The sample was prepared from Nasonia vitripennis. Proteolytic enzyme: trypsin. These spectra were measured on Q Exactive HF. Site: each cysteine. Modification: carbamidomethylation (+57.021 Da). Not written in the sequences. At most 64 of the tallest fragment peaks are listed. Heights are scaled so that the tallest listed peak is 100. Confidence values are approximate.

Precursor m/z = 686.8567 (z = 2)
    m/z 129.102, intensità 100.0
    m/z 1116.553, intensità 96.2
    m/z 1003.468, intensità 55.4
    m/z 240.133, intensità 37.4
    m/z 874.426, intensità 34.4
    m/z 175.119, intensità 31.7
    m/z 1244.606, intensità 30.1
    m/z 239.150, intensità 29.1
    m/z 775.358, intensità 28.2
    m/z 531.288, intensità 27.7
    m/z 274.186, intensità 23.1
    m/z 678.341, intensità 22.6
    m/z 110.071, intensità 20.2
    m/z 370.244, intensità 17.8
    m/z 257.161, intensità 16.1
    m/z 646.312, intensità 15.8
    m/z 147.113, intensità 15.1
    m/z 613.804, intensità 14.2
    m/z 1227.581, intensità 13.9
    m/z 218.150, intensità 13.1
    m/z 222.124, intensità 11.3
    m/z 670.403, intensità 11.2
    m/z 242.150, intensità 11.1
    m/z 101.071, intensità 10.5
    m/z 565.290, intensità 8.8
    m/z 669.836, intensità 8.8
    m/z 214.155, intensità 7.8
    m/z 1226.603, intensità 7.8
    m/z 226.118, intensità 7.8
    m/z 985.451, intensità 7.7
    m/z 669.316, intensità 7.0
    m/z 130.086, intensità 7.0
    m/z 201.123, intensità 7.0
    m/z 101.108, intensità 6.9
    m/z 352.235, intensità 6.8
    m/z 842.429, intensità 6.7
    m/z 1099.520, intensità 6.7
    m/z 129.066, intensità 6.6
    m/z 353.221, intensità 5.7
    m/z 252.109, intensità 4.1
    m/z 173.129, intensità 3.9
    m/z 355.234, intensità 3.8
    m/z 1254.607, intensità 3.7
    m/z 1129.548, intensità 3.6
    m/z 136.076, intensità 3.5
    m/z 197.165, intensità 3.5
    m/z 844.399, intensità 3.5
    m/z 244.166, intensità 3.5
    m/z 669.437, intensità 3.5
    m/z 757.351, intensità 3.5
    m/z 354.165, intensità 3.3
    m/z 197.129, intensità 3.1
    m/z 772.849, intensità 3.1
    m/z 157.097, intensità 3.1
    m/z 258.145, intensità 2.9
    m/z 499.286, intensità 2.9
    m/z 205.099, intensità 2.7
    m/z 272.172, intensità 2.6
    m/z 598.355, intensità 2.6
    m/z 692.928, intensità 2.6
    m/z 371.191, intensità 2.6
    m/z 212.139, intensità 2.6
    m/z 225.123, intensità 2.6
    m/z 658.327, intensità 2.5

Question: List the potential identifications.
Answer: KQIEVEDQEVR 99%

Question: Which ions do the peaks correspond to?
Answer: Q immonium (101.071) | a1 (101.108) | y1 (175.119) | int. QI-CO (214.155) | b2-H2O (239.150) | b2-NH3 (240.133) | int. QI (242.150) | b2 (257.161) | y2 (274.186) | b3-H2O (352.235) | b3-NH3 (353.221) | b3 (370.244) | int. QIE (371.191) | b4 (499.286) | y4 (531.288) | b5 (598.355) | y10-H2O^2+ (613.804) | y5 (646.312) | precursor-NH3^2+ (678.341) | y6-H2O (757.351) | y6 (775.358) | b7 (842.429) | y7 (874.426) | y8-H2O (985.451) | y8 (1003.468) | b9 (1099.520) | y9 (1116.553) | y10-H2O (1226.603) | y10-NH3 (1227.581) | y10 (1244.606)

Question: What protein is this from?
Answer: Band 7 domain-containing protein (A0A7M7H8W5), residues 266 to 276.